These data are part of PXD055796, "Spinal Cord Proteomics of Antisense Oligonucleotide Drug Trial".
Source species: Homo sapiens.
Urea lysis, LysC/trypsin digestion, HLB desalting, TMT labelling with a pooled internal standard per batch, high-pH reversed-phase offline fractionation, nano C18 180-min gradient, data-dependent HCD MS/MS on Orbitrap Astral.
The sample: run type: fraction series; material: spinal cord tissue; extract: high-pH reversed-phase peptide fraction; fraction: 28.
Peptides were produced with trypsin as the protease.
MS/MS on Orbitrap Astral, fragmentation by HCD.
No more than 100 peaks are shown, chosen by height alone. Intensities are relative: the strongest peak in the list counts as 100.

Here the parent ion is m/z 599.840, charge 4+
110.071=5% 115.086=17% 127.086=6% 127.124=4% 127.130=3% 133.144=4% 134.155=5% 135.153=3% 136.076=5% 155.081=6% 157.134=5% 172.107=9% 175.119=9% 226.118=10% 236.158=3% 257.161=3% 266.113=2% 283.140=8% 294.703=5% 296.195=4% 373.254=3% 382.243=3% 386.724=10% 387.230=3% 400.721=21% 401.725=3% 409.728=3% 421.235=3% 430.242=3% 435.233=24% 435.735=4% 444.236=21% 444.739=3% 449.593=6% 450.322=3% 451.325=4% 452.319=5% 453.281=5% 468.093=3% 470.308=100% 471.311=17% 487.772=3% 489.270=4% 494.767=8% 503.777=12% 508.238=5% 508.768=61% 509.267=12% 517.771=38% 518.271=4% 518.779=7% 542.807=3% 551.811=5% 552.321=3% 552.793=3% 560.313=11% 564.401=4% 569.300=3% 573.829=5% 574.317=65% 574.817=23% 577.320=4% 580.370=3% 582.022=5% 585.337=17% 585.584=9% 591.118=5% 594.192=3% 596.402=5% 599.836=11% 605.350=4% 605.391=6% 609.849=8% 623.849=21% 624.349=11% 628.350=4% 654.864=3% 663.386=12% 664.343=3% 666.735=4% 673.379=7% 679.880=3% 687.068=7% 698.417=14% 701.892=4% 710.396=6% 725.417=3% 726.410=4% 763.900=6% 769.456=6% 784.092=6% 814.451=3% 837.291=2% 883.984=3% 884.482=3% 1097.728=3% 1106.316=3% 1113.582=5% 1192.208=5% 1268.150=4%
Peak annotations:
110.071: Imm-H
127.086: GP-CO internal
127.124: reporter ion
127.130: reporter ion
133.144: reporter ion
134.155: reporter ion
135.153: reporter ion
155.081: GP internal
175.119: y1
226.118: PQ internal
257.161: y2-NH3
283.140: GPQ internal
296.195: PVV internal
373.254: y3
400.721: b5²⁺
435.233: b6-H2O²⁺
435.735: b6-H2O²⁺ M+1
444.236: b6²⁺
444.739: b6²⁺ M+1
453.281: y4-NH3
470.308: y4
471.311: y4 M+1
489.270: y9-NH3²⁺
508.768: b7-H2O²⁺
509.267: b7-H2O²⁺ M+1
517.771: b7²⁺
518.271: b7²⁺ M+1
574.317: b8²⁺
574.817: b8²⁺ M+1
585.337: y5
599.836: parent⁴⁺
623.849: b9²⁺
624.349: b9²⁺ M+1
663.386: b4
673.379: b10²⁺
698.417: y6
701.892: b11²⁺
769.456: y7
814.451: b13²⁺
Candidates:
1) [TMTpro]-AVGMHSFLVVGPQALDPVVR 99%
Modifications: a TMTpro tag on the N-terminus | Formula: C103[13C]7H179N27[15N]2O28S | Calculated mass: 2395.3371 Da | Cleavages seen: 14 of 19 | Taxon: Homo sapiens | Precursor neutral mass: 2395.331 Da